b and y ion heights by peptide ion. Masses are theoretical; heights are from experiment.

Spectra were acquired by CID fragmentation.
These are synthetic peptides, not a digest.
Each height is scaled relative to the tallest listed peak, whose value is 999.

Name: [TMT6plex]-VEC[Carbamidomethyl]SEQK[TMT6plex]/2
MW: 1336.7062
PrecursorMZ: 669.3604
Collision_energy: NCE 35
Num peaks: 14
329.239 559 b1
376.276 480 y1
440.723 40 y5^2+
458.281 719 b2
504.334 769 y2
505.245 170 y6^2+
618.312 240 b3
633.377 270 y3
705.344 120 b4
720.409 460 y4
834.386 759 b5
880.440 859 y5
962.445 320 b6
1009.482 999 y6

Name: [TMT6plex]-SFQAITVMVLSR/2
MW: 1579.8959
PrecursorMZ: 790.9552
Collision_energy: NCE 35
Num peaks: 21
317.202 307 b1
375.235 154 y3
464.271 384 b2
474.303 154 y4
592.329 845 b3
605.344 307 y5
632.858 230 y11^2+
663.366 999 b4
704.412 461 y6
776.450 999 b5
805.460 768 y7
877.498 461 b6
918.544 768 y8
976.567 461 b7
989.581 845 y9
1107.607 768 b8
1117.640 538 y10
1206.675 461 b9
1264.708 538 y11
1319.760 154 b10
1406.792 307 b11

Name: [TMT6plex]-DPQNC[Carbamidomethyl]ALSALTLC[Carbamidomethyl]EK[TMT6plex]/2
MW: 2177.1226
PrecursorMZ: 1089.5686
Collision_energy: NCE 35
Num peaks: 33
345.197 500 b1
376.276 290 y1
442.250 30 b2
505.318 200 y2
532.305 20 y7^2+
570.308 110 b3
665.349 599 y3
667.881 20 y10^2+
684.351 270 b4
778.433 410 y4
804.918 20 y12^2+
844.382 250 b5
868.947 20 y13^2+
879.481 799 y5
915.419 440 b6
917.474 350 y14^2+
992.565 619 y6
1028.503 639 b7
1063.602 529 y7
1115.535 260 b8
1150.634 999 y8
1186.572 300 b9
1263.718 420 y9
1299.656 390 b10
1334.755 290 y10
1400.704 180 b11
1494.786 270 y11
1513.788 100 b12
1608.829 200 y12
1673.819 60 b13
1736.887 30 y13
1802.861 160 b14
1833.940 889 y14

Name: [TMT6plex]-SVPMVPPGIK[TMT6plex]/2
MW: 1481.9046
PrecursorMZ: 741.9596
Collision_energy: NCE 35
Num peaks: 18
317.202 250 b1
370.747 80 y5^2+
376.276 450 y1
416.271 599 b2
489.360 250 y2
513.323 30 b3
534.328 20 y8^2+
546.381 480 y3
583.862 30 y9^2+
643.434 360 y4
644.364 649 b4
839.555 110 y6
840.485 20 b6
970.596 30 y7
994.559 20 b8
1067.648 999 y8
1107.643 80 b9
1166.717 30 y9

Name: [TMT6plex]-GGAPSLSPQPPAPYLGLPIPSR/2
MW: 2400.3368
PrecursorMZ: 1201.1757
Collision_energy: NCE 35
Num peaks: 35
344.213 20 b2
359.204 30 y3
415.250 140 b3
512.303 10 b4
569.341 140 y5
599.335 130 b5
682.425 30 y6
689.398 60 y13^2+
712.419 250 b6
739.446 80 y7
799.451 450 b7
801.954 30 y15^2+
852.530 60 y8
896.504 20 b8
994.054 20 y19^2+
1015.594 20 y9
1024.562 669 b9
1029.573 10 y20^2+
1058.083 20 y21^2+
1112.646 300 y10
1121.615 60 b10
1183.683 120 y11
1280.736 100 y12
1289.705 130 b12
1377.789 999 y13
1505.848 20 y14
1549.821 30 b14
1602.900 669 y15
1662.905 40 b15
1689.932 210 y16
1719.927 10 b16
1803.016 40 y17
1833.011 90 b17
1890.048 20 y18
1987.101 190 y19

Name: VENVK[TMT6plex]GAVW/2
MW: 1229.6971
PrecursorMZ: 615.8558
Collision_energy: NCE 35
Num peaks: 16
205.097 162 y1
229.118 73 b2
343.161 44 b3
400.247 103 b5^2+
428.758 691 b6^2+
432.224 999 y4
442.230 44 b4
444.779 29 y6^2+
464.277 279 b7^2+
501.800 59 y7^2+
513.811 749 b8^2+
566.322 29 y8^2+
799.488 147 b5
927.546 15 b7
1002.593 15 y7
1026.615 59 b8

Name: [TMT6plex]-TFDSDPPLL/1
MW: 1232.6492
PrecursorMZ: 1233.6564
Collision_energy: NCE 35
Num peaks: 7
439.292 30 y4
478.286 10 b2
593.313 190 b3
680.345 40 b4
795.372 999 b5
892.425 20 b6
1102.562 70 b8

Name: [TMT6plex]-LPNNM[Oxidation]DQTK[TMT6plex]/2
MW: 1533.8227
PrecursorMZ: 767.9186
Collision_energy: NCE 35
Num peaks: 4
343.254 999 b1
477.323 400 y2
596.795 999 y8^2+
1192.583 999 y8

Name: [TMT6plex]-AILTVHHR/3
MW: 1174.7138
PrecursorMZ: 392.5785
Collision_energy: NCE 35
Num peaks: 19
156.593 40 y2^2+
175.119 410 y1
225.122 549 y3^2+
274.656 170 y4^2+
301.207 70 b1
312.178 579 y2
325.180 150 y5^2+
381.722 200 y6^2+
414.291 290 b2
432.779 360 b6^2+
438.264 30 y7^2+
449.237 999 y3
501.308 370 b7^2+
527.375 370 b3
548.305 230 y4
628.423 440 b4
649.353 140 y5
727.492 270 b5
864.550 110 b6

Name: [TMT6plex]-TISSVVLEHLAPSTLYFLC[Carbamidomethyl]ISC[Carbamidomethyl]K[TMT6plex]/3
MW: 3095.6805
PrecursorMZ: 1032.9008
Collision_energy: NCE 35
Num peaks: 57
331.218 10 b1
376.276 120 y1
444.302 40 b2
448.730 10 y5^2+
505.272 30 y6^2+
531.334 30 b3
536.306 80 y2
598.348 759 b9^2+
618.366 70 b4
623.338 230 y3
654.890 669 b10^2+
660.338 10 y8^2+
690.408 999 b11^2+
717.434 230 b5
736.422 140 y4
738.935 60 b12^2+
767.404 30 y10^2+
782.451 60 b13^2+
810.920 60 y11^2+
816.503 320 b6
832.975 70 b14^2+
859.446 90 y12^2+
889.517 180 b15^2+
894.965 60 y13^2+
896.453 410 y5
929.587 230 b7
951.507 70 y14^2+
971.048 200 b16^2+
1009.537 280 y6
1020.036 50 y15^2+
1044.583 220 b17^2+
1058.630 490 b8
1084.558 20 y16^2+
1101.125 250 b18^2+
1141.100 40 y17^2+
1156.606 250 y7
1181.140 170 b19^2+
1190.634 40 y18^2+
1195.688 120 b9
1237.682 90 b20^2+
1240.168 40 y19^2+
1281.198 60 b21^2+
1283.684 30 y20^2+
1308.772 110 b10
1319.669 280 y8
1327.200 40 y21^2+
1361.213 50 b22^2+
1379.810 270 b11
1383.742 20 y22^2+
1432.753 70 y9
1476.862 30 b12
1533.801 40 y10
1563.894 20 b13
1620.833 30 y11
1717.885 440 y12
1788.923 150 y13
1902.007 20 y14

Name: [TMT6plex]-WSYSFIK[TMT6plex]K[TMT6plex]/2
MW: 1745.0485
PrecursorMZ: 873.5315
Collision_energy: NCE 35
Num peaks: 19
376.276 949 y1
416.250 370 b1
497.347 70 y4^2+
503.282 220 b2
540.863 100 y5^2+
622.394 100 y6^2+
665.910 350 y7^2+
666.345 480 b3
685.897 420 b7^2+
733.534 819 y2
753.377 330 b4
846.618 519 y3
900.445 390 b5
993.686 330 y4
1013.529 430 b6
1080.718 789 y5
1243.781 420 y6
1330.813 999 y7
1370.787 519 b7

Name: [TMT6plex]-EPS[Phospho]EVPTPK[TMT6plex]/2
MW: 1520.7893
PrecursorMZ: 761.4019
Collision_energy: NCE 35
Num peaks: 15
359.213 559 b1
376.276 50 y1
456.266 20 b2
473.328 470 y2
533.773 40 y7^2+
574.376 30 y3
582.299 20 y8^2+
671.429 999 y4
752.307 90 b4
770.497 150 y5
851.375 609 b5
899.540 160 y6
1049.475 60 b7
1066.538 220 y7
1163.591 250 y8

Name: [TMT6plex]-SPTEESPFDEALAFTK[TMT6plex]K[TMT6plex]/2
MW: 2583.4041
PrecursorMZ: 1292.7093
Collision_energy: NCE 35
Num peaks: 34
376.276 20 y1
515.303 30 b3
644.345 150 b4
683.429 10 y8^2+
733.534 110 y2
773.388 310 b5
834.581 190 y3
860.420 310 b6
863.003 130 y11^2+
906.519 120 y12^2+
957.473 30 b7
971.040 90 y13^2+
981.650 250 y4
1035.562 60 y14^2+
1052.687 310 y5
1086.085 70 y15^2+
1104.541 230 b8
1105.075 60 b16^2+
1134.612 749 y16^2+
1165.771 160 y6
1219.568 999 b9
1236.808 330 y7
1348.611 230 b10
1365.851 959 y8
1419.648 180 b11
1480.878 130 y9
1532.732 230 b12
1603.769 230 b13
1627.946 60 y10
1724.999 460 y11
1750.837 170 b14
1812.031 340 y12
1851.885 110 b15
1941.073 100 y13

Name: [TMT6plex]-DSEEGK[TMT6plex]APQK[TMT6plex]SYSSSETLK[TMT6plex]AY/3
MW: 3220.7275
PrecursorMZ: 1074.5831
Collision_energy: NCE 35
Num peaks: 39
345.197 231 b1
432.229 77 b2
552.800 154 b6^2+
561.272 231 b3
588.319 192 b7^2+
610.376 307 y3
690.314 423 b4
700.875 77 b9^2+
723.460 192 y4
747.336 77 b5
824.508 500 y5
879.504 653 b10^2+
911.504 461 y12^2+
923.020 384 b11^2+
953.551 307 y6
975.533 154 y13^2+
1004.551 231 b12^2+
1024.059 999 y14^2+
1040.583 269 y7
1048.067 115 b13^2+
1059.578 154 y15^2+
1091.583 115 b14^2+
1104.594 653 b6
1127.615 346 y8
1135.099 115 b15^2+
1175.631 884 b7
1199.621 423 b16^2+
1214.647 538 y9
1238.207 77 y16^2+
1250.145 154 b17^2+
1266.718 615 y17^2+
1306.687 192 b18^2+
1331.239 346 y18^2+
1377.710 307 y10
1395.760 115 y19^2+
1400.742 154 b9
1439.276 961 y20^2+
1464.742 384 y11
1822.000 77 y12